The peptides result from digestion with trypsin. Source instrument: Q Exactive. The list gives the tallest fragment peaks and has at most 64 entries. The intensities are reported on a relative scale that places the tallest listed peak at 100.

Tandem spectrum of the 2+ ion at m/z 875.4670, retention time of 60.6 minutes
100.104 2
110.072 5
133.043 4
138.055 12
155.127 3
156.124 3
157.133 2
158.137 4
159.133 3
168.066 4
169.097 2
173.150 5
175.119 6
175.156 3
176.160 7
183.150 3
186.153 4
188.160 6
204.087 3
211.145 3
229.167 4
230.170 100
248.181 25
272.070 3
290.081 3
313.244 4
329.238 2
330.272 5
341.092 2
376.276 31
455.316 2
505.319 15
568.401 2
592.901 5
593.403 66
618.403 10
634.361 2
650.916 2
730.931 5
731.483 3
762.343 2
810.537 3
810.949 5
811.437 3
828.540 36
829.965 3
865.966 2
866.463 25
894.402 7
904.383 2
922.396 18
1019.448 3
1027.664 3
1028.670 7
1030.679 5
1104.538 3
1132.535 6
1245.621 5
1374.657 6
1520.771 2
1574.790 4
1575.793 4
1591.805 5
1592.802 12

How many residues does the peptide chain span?
It has 10 residues.

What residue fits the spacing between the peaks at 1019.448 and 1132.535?
The match is leucine or isoleucine (L/I): gap 113.087, residue mass 113.084.

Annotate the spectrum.
  230.170 intact tag
  593.403 y6++
  828.540 y5
  376.276 y1
  866.463 precursor-H2O++
  922.396 b5
  505.319 y2
  618.403 y3
  894.402 a5
  1132.535 b7
  1374.657 b9
  810.949 y9++
  1245.621 b8
  730.931 y8++
  133.043 immonium C(cam)
  1104.538 a7
  290.081 b2
  731.483 y4
  1019.448 b6
  211.145 internal-PL
  272.070 b2-H2O
  183.150 internal-PL-CO
  904.383 b5-H2O
  568.401 internal-K[TMT6plex]PL
  455.316 internal-K[TMT6plex]P
  650.916 y7++

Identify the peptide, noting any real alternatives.
1) EC[Carbamidomethyl]C[Carbamidomethyl]DK[TMT6plex]PLLEK[TMT6plex] (99%)

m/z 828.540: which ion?
The peak at m/z 828.540 is y5: the last 5 residues (PLLEK), charge 1+.

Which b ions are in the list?
b2, b5, b6, b7, b8 and b9.

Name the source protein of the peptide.
Albumin (ALB, P02769), residues 300 to 309.